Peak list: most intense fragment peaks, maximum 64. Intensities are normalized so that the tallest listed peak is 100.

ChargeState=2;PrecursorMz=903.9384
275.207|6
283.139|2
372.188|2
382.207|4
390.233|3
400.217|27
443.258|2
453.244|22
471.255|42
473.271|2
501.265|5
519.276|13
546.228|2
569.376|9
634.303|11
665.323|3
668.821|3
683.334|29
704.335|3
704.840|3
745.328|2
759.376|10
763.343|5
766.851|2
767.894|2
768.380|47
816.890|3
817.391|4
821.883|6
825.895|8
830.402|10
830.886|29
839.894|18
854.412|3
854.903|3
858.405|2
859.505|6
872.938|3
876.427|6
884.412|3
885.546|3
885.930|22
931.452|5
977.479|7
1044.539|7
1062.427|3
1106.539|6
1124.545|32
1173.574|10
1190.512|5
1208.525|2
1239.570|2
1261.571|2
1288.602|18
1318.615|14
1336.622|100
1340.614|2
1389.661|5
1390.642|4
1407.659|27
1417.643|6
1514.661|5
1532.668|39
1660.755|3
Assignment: VGDKAPDFTLEDQ[+0.9840]DKK (prob. 0.99)
Elemental formula: C78H123N19O30
Calculated mass: 1805.8683 Da
Precursor error: -3.4 ppm
Matched intensity: 86%
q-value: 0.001
Measured neutral mass: 1805.862 Da
Stretches of unproven order: none
Interpreted peaks: y2 275.207 | int GDKA 372.188 | b4-H2O 382.207 | y3 390.233 | b4 400.217 | a5 443.258 | b5-H2O 453.244 | b5 471.255 | y4-H2O 501.265 | y4 519.276 | y5 634.303 | b7-H2O 665.323 | y11++ 668.821 | b7 683.334 | y12++ 704.335 | y12++ isotope 704.840 | y6-H2O 745.328 | y13-H2O++ 759.376 | y6 763.343 | y13++ 768.380 | y14-H2O++ 816.890 | y14-H2O++ isotope 817.391 | b15-H2O++ 821.883 | y14++ 825.895 | b8 830.402 | b15++ 830.886 | y15++ 854.412 | y7 876.427 | b9 931.452 | y8 977.479 | b10 1044.539 | y9-H2O 1106.539 | y9 1124.545 | b11 1173.574 | y10 1239.570 | b12 1288.602 | y11-H2O 1318.615 | y11 1336.622 | y12-H2O 1389.661 | y12-NH3 1390.642 | y12 1407.659 | b13 1417.643 | b14-H2O 1514.661 | b14 1532.668 | b15 1660.755

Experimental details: Peptides were generated by digestion with trypsin. The spectra come from LTQ Orbitrap Velos, and fragmentation was by CID.